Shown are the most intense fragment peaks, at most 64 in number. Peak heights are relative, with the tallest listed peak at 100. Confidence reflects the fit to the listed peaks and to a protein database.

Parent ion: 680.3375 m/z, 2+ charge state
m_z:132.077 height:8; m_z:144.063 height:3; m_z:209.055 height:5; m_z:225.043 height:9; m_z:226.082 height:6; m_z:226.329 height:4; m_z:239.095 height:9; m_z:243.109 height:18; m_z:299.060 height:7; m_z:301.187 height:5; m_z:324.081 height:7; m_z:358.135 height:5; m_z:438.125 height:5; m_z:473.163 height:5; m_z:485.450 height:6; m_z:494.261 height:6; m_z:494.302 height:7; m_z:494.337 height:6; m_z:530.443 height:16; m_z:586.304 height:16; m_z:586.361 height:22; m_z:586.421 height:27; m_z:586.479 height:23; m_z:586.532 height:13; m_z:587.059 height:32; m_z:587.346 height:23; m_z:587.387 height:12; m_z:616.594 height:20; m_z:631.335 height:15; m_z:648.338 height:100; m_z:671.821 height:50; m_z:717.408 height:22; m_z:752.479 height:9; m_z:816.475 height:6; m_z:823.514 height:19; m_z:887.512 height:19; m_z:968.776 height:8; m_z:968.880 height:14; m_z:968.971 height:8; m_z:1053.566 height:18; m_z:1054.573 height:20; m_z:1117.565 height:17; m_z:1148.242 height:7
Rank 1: NQDDAVIM(ox)RGPK (99%)
Modified residues: oxidation on M8
Molecular formula: C55H94N18O20S
Precursor error: -0.6 ppm
Explained intensity: 48%
Bond coverage: 6 of 11
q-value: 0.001
Species: Spironucleus salmonicida
Neutral mass: 1358.660 Da
Stretches of unproven order: N1-Q2, I7-R9, G10-K12
Ion assignments: 226.082 (b2-NH3), 243.109 (b2), 301.187 (y3), 358.135 (b3), 473.163 (b4), 648.338 (precursor-CH4SO++), 671.821 (precursor-NH3++), 717.408 (y6), 752.479 (y7-CH4SO), 816.475 (y7), 823.514 (y8-CH4SO), 887.512 (y8), 1053.566 (y10-CH4SO), 1054.573 (y10-CH4SO M+1), 1117.565 (y10)

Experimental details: Derived from Spironucleus salmonicida. Recorded for this sample: extract: native anti-HA co-immunoprecipitation eluate. Proteolysis was carried out with trypsin. Instrument used: Orbitrap Fusion Lumos.